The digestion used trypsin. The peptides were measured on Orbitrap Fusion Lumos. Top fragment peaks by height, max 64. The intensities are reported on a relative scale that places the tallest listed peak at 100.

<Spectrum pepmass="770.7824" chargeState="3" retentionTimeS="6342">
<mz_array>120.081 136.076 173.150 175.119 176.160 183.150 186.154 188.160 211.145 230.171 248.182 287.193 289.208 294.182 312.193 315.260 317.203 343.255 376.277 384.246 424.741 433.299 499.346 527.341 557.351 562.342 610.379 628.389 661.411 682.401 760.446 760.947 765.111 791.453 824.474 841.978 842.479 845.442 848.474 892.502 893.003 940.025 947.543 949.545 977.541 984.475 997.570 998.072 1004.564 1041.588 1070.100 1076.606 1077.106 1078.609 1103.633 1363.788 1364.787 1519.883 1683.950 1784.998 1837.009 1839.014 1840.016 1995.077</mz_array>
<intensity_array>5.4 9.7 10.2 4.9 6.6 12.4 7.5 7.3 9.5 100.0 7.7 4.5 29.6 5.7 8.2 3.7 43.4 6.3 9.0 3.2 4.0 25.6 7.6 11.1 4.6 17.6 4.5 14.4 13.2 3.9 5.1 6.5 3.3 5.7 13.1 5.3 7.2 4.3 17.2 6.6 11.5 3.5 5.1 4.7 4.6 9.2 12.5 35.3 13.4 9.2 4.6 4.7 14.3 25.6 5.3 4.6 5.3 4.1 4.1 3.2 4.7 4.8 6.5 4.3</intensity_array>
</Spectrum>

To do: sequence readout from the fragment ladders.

For the precursor at m/z 770.7824 in charge state 3+, the neutral mass is 2309.325 Da.

y ladder (C-terminus first), start = water + proton (19.018):
y1 376.277: +357.259 = K(+229.16)
y2 433.299: +57.022 = G
y3 562.342: +129.043 = E
y4 661.411: +99.069 = V
y5 824.474: +163.063 = Y
y? 1363.788: +539.314 = an unassigned stretch
y? 1519.883: +156.095 = a gap that fits R, or G + V (order open)
Between the last y ion and the whole peptide (MH+): 790.45 = an unassigned stretch

From a start of one proton (1.007), the b ions read from the N-terminal end:
b1 317.203: +316.196 = S with the terminal +229.16
b3 527.341: +210.138 = a gap that fits L/I + P (order open)
b4 628.389: +101.048 = T
b5 791.453: +163.064 = Y
b6 848.474: +57.021 = G
b7 947.543: +99.069 = V
b8 1004.564: +57.021 = G
b9 1103.633: +99.069 = V

b 1103.633 plus y 824.474 differs from the neutral mass plus two protons by 383.23 = an unassigned stretch

That gives (tmt)-S{210.138}TYGVGV{383.23}YVEGK(tmt); these steps do not settle the rest.

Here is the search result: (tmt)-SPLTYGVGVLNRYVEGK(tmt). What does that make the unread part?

PL accounts for the 210.138 gap (calc. 210.137).
LNR accounts for the 383.23 gap (calc. 383.228).
The peptide's calculated mass is 2309.315 Da.

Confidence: secure
Annotation: 376.277 is y1, 433.299 is y2, 562.342 is y3, 661.411 is y4, 824.474 is y5, 1363.788 is y10, 682.401 is y10++, 1519.883 is y12, 760.446 is y12++, 841.978 is y13++, 892.502 is y14++, 997.570 is y16++, 317.203 is b1, 527.341 is b3, 628.389 is b4, 791.453 is b5, 848.474 is b6, 947.543 is b7, 1004.564 is b8, 1103.633 is b9, 1076.606 is y7-H2O, 610.379 is b4-H2O, 289.208 is a1, 499.346 is a3, 765.111 is precursor-NH3+++, 183.150 is internal-PL-CO, 211.145 is internal-PL, 294.182 is internal-PLT-H2O, 312.193 is internal-PLT, 136.076 is immonium Y, 230.171 is intact tag, 760.947 is y12++ isotope, 842.479 is y13++ isotope, 893.003 is y14++ isotope, 1364.787 is y10 isotope